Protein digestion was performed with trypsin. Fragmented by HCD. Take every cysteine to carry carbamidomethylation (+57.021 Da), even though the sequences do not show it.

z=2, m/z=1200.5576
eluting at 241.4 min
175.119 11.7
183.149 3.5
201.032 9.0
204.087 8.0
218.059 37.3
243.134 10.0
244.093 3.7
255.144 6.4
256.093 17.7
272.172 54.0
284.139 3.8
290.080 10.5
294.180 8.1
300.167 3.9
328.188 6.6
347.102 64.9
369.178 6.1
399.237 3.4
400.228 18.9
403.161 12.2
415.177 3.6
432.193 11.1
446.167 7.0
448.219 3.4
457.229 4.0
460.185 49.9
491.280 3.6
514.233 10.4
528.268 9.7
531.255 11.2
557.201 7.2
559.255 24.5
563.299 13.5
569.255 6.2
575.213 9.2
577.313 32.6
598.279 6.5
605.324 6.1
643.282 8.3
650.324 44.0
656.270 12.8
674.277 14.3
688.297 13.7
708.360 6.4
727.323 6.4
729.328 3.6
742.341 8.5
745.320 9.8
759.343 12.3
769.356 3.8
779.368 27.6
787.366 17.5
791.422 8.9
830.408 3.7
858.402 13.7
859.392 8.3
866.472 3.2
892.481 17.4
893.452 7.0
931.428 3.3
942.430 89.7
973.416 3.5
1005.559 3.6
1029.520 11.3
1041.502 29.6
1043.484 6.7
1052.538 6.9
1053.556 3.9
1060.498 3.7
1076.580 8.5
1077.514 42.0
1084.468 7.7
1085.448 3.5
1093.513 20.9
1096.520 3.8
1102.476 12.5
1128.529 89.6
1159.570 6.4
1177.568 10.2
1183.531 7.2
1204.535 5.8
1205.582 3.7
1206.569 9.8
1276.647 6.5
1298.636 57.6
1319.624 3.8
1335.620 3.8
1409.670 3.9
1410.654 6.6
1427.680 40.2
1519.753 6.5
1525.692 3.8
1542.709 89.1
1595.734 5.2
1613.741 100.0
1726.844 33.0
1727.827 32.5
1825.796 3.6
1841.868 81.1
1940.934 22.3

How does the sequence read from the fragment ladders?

With a charge of 2+, the precursor at m/z 1200.5576 amounts to 2399.101 Da as a neutral molecule.

The y ladder begins at 19.018 (water plus a proton) and is read from the C-terminus:
y1 175.119: +156.101 = R
y2 272.172: +97.053 = P
y3 400.228: +128.056 = Q
y4 563.299: +163.071 = Y
y5 650.324: +87.025 = S
y6 779.368: +129.044 = a mass that would fit E
y7 942.430: +163.062 = Y
y8 1041.502: +99.072 = V
y9 1128.529: +87.027 = S
y11 1298.636: +170.107 = a gap consistent with A + V, or G + L/I
y12 1427.680: +129.044 = E
y13 1542.709: +115.029 = D
y14 1613.741: +71.032 = A
y15 1726.844: +113.103 = L/I
y16 1841.868: +115.024 = D
y17 1940.934: +99.066 = V
MH+ minus the last y ion: 459.17 = a gap, left open

Stepping through the b ions from the N-terminus, beginning from a proton (1.007):
b2 218.059: +217.052 = a gap consistent with C(+57.02) + G
b3 347.102: +129.043 = E
b4 460.185: +113.083 = L/I
b5 559.255: +99.070 = V
b6 674.277: +115.022 = D
b7 787.366: +113.089 = L/I
b8 858.402: +71.036 = A
b10 1102.476: +244.074 = a gap consistent with D + E, or M(+15.99) + P

These singly charged ions give only part of the sequence: {217.052}ELVDLADE{170.107}SVY{129.044}SYQPR. Any L could be I.

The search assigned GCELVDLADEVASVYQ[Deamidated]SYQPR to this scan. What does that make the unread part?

- GC[Carbamidomethyl]: calculated 217.052, observed 217.052
- VA: calculated 170.106, observed 170.107
- Q[Deamidated]: calculated 129.043, observed 129.044
Its calculated mass is 2399.095 Da, and the precursor gives 2399.101.

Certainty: 99%
Annotation: 175.12: y1, 218.06: b2, 243.13: int EL, 255.14: y2-NH3, 272.17: y2, 290.08: int CE, 328.19: int LVD, 347.10: b3, 400.23: y3, 432.19: a4, 457.23: int ELVD, 460.19: b4, 559.26: b5, 563.30: y4, 650.32: y5, 656.27: b6-H2O, 674.28: b6, 769.36: b7-H2O, 779.37: y6, 787.37: b7, 830.41: a8, 858.40: b8, 942.43: y7, 1041.50: y8, 1084.47: b10-H2O, 1102.48: b10, 1128.53: y9, 1183.53: b11-H2O, 1298.64: y11, 1409.67: y12-H2O, 1410.65: y12-NH3, 1427.68: y12, 1525.69: y13-NH3, 1542.71: y13, 1595.73: y14-H2O, 1613.74: y14, 1726.84: y15, 1841.87: y16, 1940.93: y17